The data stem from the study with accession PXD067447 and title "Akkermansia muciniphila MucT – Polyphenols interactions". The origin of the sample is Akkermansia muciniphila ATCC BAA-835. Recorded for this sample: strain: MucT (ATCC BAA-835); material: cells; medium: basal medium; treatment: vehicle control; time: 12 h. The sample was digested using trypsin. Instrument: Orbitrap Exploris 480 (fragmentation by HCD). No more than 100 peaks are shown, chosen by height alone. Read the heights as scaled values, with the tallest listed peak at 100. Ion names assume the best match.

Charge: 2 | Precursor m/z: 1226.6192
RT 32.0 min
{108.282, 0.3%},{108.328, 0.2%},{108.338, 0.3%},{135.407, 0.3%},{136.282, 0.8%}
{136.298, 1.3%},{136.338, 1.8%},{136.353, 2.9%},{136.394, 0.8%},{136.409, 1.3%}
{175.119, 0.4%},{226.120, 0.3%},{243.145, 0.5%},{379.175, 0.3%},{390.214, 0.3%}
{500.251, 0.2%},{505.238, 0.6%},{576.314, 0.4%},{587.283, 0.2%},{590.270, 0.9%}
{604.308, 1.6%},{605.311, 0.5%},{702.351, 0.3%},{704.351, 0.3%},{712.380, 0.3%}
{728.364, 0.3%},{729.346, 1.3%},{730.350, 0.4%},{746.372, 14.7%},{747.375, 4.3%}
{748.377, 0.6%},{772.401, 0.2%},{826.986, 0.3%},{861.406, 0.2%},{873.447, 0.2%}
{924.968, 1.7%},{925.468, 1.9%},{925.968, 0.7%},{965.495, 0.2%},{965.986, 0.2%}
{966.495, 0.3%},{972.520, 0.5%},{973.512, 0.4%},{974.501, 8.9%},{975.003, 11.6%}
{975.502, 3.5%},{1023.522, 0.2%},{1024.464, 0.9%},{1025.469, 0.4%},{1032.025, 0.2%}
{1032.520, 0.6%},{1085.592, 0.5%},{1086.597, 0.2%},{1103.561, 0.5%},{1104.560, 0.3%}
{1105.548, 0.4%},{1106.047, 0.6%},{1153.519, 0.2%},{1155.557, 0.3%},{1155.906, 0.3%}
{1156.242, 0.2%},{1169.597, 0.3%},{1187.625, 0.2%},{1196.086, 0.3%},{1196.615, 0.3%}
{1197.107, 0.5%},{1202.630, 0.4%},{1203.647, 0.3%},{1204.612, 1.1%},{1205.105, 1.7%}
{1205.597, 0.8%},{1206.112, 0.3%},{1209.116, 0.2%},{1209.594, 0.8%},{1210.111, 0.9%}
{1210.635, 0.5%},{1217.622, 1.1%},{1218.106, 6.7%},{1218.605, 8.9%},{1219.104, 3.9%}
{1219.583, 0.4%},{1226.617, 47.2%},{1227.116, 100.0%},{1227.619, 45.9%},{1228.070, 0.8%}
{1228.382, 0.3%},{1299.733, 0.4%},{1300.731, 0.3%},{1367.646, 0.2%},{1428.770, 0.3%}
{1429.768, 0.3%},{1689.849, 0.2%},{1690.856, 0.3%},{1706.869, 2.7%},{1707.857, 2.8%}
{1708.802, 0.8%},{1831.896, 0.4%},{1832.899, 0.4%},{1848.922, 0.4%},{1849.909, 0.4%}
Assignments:
  175.119 y1
  379.175 y3
  746.372 y6
  861.406 y7
  1024.464 y8
  1367.646 y11
  1848.922 y16
  924.968 y16++
  974.501 y17++
  1032.025 y18++
  1105.548 y19++
  1169.597 y20++
  243.145 b2
  390.214 b3
  505.238 b4
  604.308 b5
  772.401 b7
  873.447 b8
  972.520 b9
  1085.592 b10
  1299.733 b12
  1428.770 b13
  1706.869 b15
  728.364 y6-H2O
  729.346 y6-NH3
  1831.896 y16-NH3
  965.495 y17-H2O++
  226.120 b2-NH3
  587.283 b5-NH3
  1689.849 b15-NH3
  576.314 a5
  1217.622 p-H2O++
  1218.106 p-NH3++
  1226.617 p++
  605.311 b5 iso1
  730.350 y6-NH3 iso1
  747.375 y6 iso1
  748.377 y6 iso2
  925.468 y16++ iso1
  925.968 y16++ iso2
  975.003 y17++ iso1
  975.502 y17++ iso2
  1025.469 y8 iso1
  1086.597 b10 iso1
  1106.047 y19++ iso1
  1218.605 p-NH3++ iso1
  1219.104 p-NH3++ iso2
  1227.116 p++ iso1
  1227.619 p++ iso2
  1300.731 b12 iso1
  1429.768 b13 iso1
  1690.856 b15-NH3 iso1
  1832.899 y16-NH3 iso1
Rank 1: NKFDVPATVLTIEYDPNRTCR
Confidence in the match: high, 99%
Modifications: none
Intensity explained: 90%
Backbone bonds with an ion: 15 of 20
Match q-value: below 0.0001
Protein: Large ribosomal subunit protein uL2 (rplB, B2UMT7)
Residues: 70-90
Precursor neutral mass: 2451.224 Da
Residues whose order the peaks leave open: P6-A7, T11-I12, P16-R18, T19-C20